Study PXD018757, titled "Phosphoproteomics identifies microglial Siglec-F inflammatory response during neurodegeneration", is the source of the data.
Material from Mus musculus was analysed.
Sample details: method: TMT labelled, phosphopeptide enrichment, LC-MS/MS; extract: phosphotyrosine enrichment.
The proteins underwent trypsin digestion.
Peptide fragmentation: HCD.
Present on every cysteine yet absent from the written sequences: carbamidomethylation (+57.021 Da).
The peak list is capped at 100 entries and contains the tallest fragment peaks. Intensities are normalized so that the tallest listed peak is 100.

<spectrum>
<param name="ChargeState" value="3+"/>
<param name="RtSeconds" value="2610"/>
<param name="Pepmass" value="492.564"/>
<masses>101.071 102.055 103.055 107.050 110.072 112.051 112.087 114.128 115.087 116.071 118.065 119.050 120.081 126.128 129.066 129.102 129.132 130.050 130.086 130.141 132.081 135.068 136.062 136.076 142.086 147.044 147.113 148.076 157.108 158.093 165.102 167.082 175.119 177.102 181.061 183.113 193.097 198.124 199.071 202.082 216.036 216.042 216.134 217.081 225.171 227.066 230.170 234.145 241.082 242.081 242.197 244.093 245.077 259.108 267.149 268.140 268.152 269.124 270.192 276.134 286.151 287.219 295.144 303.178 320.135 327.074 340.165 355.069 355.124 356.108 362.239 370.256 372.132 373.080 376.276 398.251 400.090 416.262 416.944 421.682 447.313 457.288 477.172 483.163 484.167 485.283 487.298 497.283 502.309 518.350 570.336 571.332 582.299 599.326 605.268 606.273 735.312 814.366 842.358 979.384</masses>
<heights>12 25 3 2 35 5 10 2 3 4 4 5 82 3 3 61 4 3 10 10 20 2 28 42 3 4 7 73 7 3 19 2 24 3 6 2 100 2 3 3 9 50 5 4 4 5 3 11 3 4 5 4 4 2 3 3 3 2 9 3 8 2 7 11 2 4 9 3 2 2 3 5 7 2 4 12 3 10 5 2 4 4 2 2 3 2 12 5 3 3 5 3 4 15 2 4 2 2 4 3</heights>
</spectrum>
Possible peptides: {"RIQSNY[Phospho]M[Oxidation]ALQR": "99%"}
Modifications: phosphorylation on Y6 and oxidation on M7 | Calculated mass: 1474.6752 Da | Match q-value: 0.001 | Organism: Mus musculus | Measured neutral mass: 1474.670 Da | Order not fixed by the main ion series: R1-I2
Ion assignments: Imm-Q 101.071, Imm-R-NH3 112.087, Imm-Y 136.076, y1-H2O 157.108, y1-NH3 158.093, y1 175.119, Imm-Y(ph) 216.042, a2 242.197, b2 270.192, y2-NH3 286.151, y2 303.178, a3 370.256, b3 398.251, y3 416.262, b6++ 421.682, a4 457.288, b4 485.283, y4 487.298, y5-CH4SO 570.336, a5 571.332, b5-NH3 582.299, b5 599.326, a6 814.366, b6 842.358